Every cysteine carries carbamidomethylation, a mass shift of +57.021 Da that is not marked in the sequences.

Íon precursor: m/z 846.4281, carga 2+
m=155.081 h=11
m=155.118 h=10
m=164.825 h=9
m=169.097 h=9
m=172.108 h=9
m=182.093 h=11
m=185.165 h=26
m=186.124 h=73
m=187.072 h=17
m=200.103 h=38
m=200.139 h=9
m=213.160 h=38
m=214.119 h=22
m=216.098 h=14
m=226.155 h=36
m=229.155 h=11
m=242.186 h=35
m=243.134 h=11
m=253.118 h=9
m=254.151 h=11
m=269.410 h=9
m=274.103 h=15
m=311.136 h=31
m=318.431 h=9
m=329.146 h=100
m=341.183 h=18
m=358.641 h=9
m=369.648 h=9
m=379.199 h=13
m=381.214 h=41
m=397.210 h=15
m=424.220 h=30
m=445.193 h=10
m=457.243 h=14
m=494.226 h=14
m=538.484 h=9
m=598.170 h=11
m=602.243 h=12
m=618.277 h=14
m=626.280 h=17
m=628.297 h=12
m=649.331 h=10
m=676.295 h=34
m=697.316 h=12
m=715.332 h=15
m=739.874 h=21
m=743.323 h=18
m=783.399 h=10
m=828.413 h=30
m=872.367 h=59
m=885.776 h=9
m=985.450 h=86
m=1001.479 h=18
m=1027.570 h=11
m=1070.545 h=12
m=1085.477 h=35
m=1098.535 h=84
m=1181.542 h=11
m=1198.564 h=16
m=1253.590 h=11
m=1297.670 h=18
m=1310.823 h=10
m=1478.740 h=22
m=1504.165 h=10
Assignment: NVPKDATDDEIIKAY (prob. 0.90)
PTMs: none | Share of listed intensity explained: 19% | Backbone bonds with an ion: 6 of 14 | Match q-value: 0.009 | Protein: J domain-containing protein (dnj-9, P91243) | Precursor neutral mass: 1690.842 Da
Fragment assignments: 186.124 (a2) | 214.119 (b2) | 253.118 (y2) | 381.214 (y3) | 739.874 (y13 2+) | 1085.477 (b10) | 1181.542 (b11-NH3) | 1198.564 (b11) | 1253.590 (y11) | 1478.740 (y13)

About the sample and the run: organism=Caenorhabditis elegans. Experimental condition: strain: syp-4::ha(ie29); gfp::cosa-1(meIs8); genotype: HA-tagged SYP-4, GFP-tagged COSA-1; material: meiotic nuclei from germline; time: young adult (48 hours after L1); medium: peptone-enriched nematode growth medium with E. coli OP50; treatment: bait: anti-HA antibody (SYP-4::HA); extract: anti-HA immunoprecipitation, in-gel digestion. Proteolysis: chymotrypsin.